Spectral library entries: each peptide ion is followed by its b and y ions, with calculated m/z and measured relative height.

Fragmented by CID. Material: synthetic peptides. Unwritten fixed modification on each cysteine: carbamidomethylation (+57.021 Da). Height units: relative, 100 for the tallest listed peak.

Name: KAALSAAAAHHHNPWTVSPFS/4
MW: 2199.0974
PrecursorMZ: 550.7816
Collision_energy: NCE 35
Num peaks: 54
200.139 1 b2+
236.150 1 b5++
253.118 2 y2+
271.176 1 b3+
298.171 1 b10+++
307.187 1 b7++
343.858 1 b11+++
350.171 16 y3+
378.224 1 b9++
384.261 1 b4+
389.544 1 b12+++
427.558 15 b13+++
437.203 5 y4+
446.754 3 b10++
471.293 1 b5+
482.562 2 y12+++
506.241 6 y13+++
515.283 12 b11++
529.920 3 y14+++
536.271 13 y5+
542.330 100 b6+
553.599 1 y15+++
555.618 2 b16+++
577.278 2 y16+++
583.812 5 b12++
586.280 1 y10++
588.641 15 b17+++
606.289 4 y17+++
613.367 4 b7+
637.319 2 y6+
640.834 21 b13++
643.983 8 y18+++
654.810 3 y11++
667.662 2 y19+++
684.404 2 b8+
755.441 2 b9+
758.858 1 y13++
782.400 2 b15++
794.376 1 y14++
823.398 1 y7+
829.895 1 y15++
865.413 1 y16++
882.458 4 b17++
892.500 1 b10+
908.929 1 y17++
920.451 1 y8+
925.974 2 b18++
965.471 1 y18++
974.500 1 b19++
1029.559 1 b11+
1034.494 1 y9+
1048.035 1 b20++
1166.618 1 b12+
1308.612 1 y11+

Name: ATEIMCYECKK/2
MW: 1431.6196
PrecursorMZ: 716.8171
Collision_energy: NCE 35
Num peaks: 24
275.208 3 y2+
302.135 11 b3+
364.176 1 y5++
415.219 13 b4+
435.238 16 y3+
444.191 2 y6++
509.711 10 y7++
546.259 12 b5+
564.281 9 y4+
566.253 37 y8++
630.775 52 y9++
643.764 4 b10++
681.299 27 y10++
706.290 3 b6+
727.344 19 y5+
869.353 10 b7+
887.375 75 y6+
998.396 6 b8+
1018.415 100 y7+
1131.500 23 y8+
1158.426 4 b9+
1260.542 9 y9+
1286.521 5 b10+
1361.590 1 y10+

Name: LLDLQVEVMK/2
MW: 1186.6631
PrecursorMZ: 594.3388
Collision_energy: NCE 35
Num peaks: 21
227.175 23 b2+
278.153 8 y2+
303.170 1 y5++
342.202 29 b3+
367.199 1 y6++
377.222 11 y3+
423.741 2 y7++
455.286 9 b4+
481.255 9 y8++
506.264 22 y4+
537.797 17 y9++
583.345 14 b5+
605.333 26 y5+
682.413 14 b6+
733.391 33 y6+
811.456 7 b7+
846.475 22 y7+
910.524 7 b8+
961.502 100 y8+
1041.565 11 b9+
1074.586 6 y9+

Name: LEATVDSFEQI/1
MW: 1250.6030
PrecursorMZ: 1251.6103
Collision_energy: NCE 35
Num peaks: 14
415.219 2 b4+
514.287 8 b5+
536.271 2 y4+
623.304 7 y5+
629.314 12 b6+
716.346 9 b7+
738.330 18 y6+
837.399 9 y7+
863.415 18 b8+
938.447 16 y8+
992.457 40 b9+
1009.484 28 y9+
1120.516 100 b10+
1138.526 6 y10+

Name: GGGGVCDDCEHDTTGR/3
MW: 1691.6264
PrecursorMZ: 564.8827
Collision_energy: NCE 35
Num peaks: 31
167.098 1 y3++
172.072 1 b3+
175.119 3 y1+
229.093 2 b4+
232.140 1 y2+
275.135 1 y5++
328.162 10 b5+
333.188 1 y3+
408.186 1 y7++
434.236 3 y4+
488.192 11 b6+
488.201 11 y8++
545.715 8 y9++
549.263 11 y5+
603.219 10 b7+
603.228 10 y10++
630.206 19 b12++
680.730 8 b13++
683.243 100 y11++
686.322 1 y6+
718.246 2 b8+
731.254 14 b14++
732.778 9 y12++
759.765 2 b15++
761.288 11 y13++
789.799 8 y14++
815.364 1 y7+
818.310 1 y15++
878.277 1 b9+
975.395 1 y8+
1205.449 1 y10+

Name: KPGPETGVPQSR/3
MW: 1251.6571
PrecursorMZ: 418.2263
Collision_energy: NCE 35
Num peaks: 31
142.092 1 b3++
175.119 1 y1+
190.618 1 b4++
195.608 1 y3++
226.155 3 b2+
244.135 96 y4++
255.140 1 b5++
262.151 3 y2+
283.176 1 b3+
293.669 1 y5++
305.663 1 b6++
322.180 1 y6++
334.174 2 b7++
372.704 1 y7++
380.229 1 b4+
383.708 49 b8++
390.210 6 y3+
432.235 2 b9++
437.225 1 y8++
485.751 1 y9++
487.262 100 y4+
496.264 1 b10++
509.272 1 b5+
514.262 2 y10++
562.788 1 y11++
586.331 1 y5+
610.320 1 b6+
643.352 1 y6+
667.341 6 b7+
744.400 1 y7+
766.409 27 b8+